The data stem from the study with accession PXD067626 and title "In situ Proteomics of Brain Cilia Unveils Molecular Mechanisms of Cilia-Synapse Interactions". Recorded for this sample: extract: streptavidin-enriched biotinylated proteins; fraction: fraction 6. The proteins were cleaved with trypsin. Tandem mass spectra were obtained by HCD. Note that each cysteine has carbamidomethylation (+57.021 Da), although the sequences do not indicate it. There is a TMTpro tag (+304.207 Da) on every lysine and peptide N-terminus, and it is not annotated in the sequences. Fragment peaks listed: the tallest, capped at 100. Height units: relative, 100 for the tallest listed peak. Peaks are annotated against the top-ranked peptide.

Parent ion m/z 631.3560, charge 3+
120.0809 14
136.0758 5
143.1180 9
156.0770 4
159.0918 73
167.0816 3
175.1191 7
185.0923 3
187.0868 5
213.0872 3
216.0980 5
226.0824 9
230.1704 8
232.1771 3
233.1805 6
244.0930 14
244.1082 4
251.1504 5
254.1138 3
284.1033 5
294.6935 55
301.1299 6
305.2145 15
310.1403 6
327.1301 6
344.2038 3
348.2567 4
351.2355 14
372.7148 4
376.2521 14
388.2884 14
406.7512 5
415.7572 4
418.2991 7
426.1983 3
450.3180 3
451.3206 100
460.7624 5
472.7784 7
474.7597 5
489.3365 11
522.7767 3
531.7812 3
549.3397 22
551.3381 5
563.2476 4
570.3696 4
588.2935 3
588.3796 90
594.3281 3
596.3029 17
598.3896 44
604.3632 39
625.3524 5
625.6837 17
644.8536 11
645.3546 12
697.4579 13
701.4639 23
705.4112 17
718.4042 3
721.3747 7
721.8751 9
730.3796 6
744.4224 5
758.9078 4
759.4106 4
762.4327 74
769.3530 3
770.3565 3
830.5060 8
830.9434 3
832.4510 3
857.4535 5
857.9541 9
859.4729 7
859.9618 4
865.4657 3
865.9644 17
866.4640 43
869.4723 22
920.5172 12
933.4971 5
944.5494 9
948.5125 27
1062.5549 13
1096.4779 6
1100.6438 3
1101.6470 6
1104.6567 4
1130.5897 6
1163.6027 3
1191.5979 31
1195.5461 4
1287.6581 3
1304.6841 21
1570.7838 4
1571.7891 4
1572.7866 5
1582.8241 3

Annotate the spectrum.
y1 +K = 451.3206; y2 +H = 588.3796; y2^2 = 294.6935; y3 +L = 701.4639; y3^2 = 351.2355; y4 +E = 830.5060; y4^2 = 415.7572; y5 +N = 944.5494; y5^2 = 472.7784; y7^2 +GW = 594.3281; y8^2 +T = 644.8536; y10^2 +LD = 758.9078; b1 +A = 376.2521; b2 +L = 489.3365; b3 +D = 604.3632; b4 +T = 705.4112; b5 +G = 762.4327; b6 +W = 948.5125; b7 +N = 1062.5549; b8 +E = 1191.5979; b9 +L = 1304.6841; b10^2 +H = 721.3747; y2-H2O = 570.3696; y4-H2O^2 = 406.7512; b5-H2O = 744.4224; b9-NH3 = 1287.6581; a1 = 348.2567; a6 = 920.5172; a8 = 1163.6027; parent-H2O^3 = 625.3524; parent-NH3^3 = 625.6837; int NE-CO = 216.0980; int NE-H2O = 226.0824; int NE = 244.0930; int GW = 244.1082; int LH = 251.1504; int WN = 301.1299; immonium W = 159.0918; whole tag = 305.2145; y8^2 M+1 = 645.3546; b10^2 M+1 = 721.8751; y10^2 M+1 = 759.4106

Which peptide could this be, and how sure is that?
1) ALDTGWNELHK (99%)